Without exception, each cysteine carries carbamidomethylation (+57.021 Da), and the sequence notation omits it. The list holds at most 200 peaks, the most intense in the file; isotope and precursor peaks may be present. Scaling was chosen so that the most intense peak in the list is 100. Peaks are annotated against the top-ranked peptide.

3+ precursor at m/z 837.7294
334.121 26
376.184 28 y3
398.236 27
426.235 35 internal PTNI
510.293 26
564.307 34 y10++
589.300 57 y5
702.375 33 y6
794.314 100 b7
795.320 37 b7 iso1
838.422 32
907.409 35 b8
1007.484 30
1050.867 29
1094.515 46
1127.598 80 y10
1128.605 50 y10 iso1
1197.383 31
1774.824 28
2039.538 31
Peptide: NAHNNNEISSSTDPTNIINVNDK, very likely, 90%
Modified residues: none | Theoretical neutral mass: 2510.1633 Da | Precursor error: +1.2 ppm | Cleavages seen: 6 of 22 | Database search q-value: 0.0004 | Precursor neutral mass: 2510.166 Da | Order not fixed by the main ion series: N1-E7, S9-D13, P14-I17, N19-V20, N21-K23

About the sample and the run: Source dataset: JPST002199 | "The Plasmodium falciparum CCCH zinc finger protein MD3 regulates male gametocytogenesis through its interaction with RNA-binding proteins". Experimental condition: organism: Plasmodium falciparum. Enzyme: trypsin. Fragment ions were generated by HCD.